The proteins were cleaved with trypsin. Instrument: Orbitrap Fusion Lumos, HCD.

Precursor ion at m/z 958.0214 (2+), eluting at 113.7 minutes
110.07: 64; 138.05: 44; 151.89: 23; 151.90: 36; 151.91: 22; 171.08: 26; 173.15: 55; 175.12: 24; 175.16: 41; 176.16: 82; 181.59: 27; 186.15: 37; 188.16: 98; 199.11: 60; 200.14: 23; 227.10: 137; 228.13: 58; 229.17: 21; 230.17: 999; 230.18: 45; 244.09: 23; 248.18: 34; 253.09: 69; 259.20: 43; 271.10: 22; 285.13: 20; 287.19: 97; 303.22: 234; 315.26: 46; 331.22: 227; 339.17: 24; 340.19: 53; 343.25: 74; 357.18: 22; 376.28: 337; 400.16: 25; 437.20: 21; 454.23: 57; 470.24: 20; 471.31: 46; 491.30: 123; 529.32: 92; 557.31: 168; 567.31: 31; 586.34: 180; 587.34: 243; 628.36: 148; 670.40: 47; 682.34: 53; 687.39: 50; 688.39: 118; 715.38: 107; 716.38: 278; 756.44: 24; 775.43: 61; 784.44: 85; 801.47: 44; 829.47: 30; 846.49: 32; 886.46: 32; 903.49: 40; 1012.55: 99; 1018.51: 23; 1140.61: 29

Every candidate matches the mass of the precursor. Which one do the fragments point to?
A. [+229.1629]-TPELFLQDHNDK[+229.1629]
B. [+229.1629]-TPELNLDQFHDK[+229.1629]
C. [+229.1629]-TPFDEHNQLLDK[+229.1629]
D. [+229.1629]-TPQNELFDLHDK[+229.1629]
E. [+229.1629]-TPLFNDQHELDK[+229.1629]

B. Matched b and y ions stand at 5 for A, 12 for B, 3 for C, 4 for D and 3 for E.

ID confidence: near certain
Fragment assignments: H immonium 110.07, tag ion 230.17, a1+ 303.22, b1+ 331.22, int. ELN-H2O 339.17, int. PEL 340.19, int. ELN 357.18, y1+ 376.28, int. FHD 400.16, int. PELN 454.23, y2+ 491.30, a3+ 529.32, b3+ 557.31, int. PELNL 567.31, y3+ 628.36, b4+ 670.40, int. PELNLD 682.34, a5+ 756.44, y4+ 775.43, b5+ 784.44, y5-NH3+ 886.46, y5+ 903.49, b7+ 1012.55, y6+ 1018.51, b8+ 1140.61